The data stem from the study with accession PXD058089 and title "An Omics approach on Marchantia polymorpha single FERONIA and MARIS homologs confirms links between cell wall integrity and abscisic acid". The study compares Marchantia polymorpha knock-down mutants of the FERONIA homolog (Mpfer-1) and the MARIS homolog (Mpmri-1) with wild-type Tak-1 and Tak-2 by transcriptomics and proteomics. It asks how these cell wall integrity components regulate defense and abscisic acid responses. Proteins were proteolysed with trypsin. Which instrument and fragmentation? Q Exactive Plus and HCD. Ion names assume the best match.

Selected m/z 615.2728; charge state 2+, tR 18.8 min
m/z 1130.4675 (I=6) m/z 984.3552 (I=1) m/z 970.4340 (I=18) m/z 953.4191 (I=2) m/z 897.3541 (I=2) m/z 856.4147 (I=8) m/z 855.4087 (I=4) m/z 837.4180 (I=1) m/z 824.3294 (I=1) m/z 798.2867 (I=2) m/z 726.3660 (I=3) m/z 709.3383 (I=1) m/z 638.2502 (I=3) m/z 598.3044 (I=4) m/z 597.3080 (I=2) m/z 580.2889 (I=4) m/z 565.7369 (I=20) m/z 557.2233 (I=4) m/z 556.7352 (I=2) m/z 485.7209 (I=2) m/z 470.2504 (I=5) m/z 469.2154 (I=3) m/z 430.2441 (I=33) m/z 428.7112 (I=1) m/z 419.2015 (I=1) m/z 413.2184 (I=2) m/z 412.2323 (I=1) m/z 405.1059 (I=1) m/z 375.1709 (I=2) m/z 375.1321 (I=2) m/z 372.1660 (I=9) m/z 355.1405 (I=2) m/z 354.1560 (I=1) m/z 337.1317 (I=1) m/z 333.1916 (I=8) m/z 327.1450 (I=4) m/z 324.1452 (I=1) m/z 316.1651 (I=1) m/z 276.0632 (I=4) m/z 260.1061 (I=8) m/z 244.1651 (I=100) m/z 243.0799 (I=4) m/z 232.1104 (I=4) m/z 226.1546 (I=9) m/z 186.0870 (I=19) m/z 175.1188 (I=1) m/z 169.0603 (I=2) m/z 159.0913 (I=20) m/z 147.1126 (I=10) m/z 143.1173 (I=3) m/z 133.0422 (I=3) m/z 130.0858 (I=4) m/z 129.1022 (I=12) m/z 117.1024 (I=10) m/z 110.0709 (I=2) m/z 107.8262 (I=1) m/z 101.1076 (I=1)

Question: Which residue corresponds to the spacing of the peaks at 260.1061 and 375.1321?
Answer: The interval measures 115.0260 and matches aspartate (D), residue mass 115.0269.

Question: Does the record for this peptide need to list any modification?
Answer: Yes: carbamidomethylation on C2.

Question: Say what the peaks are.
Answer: 147.1126 = y1 +K; 333.1916 = y2 +W; 470.2504 = y3 +H; 598.3044 = y4 +Q; 726.3660 = y5 +Q; 855.4087 = y6 +E; 970.4340 = y7 +D; 485.7209 = y7 2+; 1130.4675 = y8 +C[+57.0215]; 565.7369 = y8 2+; 260.1061 = b2 +VC[+57.0215]; 375.1321 = b3 +D; 897.3541 = b7; 129.1022 = y1-H2O; 130.0858 = y1-NH3; 316.1651 = y2-NH3; 709.3383 = y5-NH3; 419.2015 = y6-H2O 2+; 556.7352 = y8-H2O 2+; 557.2233 = y8-NH3 2+; 232.1104 = a2; 405.1059 = C[+57.0215]DE internal; 101.1076 = imm K; 110.0709 = imm H; 133.0422 = imm C(cam); 159.0913 = imm W

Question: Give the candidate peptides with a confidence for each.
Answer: VC[+57.0215]DEQQHWK
Confidence: 99%

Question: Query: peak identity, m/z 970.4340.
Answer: Assignment for m/z 970.4340: y7, i.e. the last 7 residues (DEQQHWK), charge 1+.

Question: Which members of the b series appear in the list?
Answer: b2, b3 and b7.

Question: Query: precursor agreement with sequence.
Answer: Theory gives m/z 615.2720; the error is then +1.3 ppm.

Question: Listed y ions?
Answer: y1, y2, y3, y4, y5, y6, y7 and y8.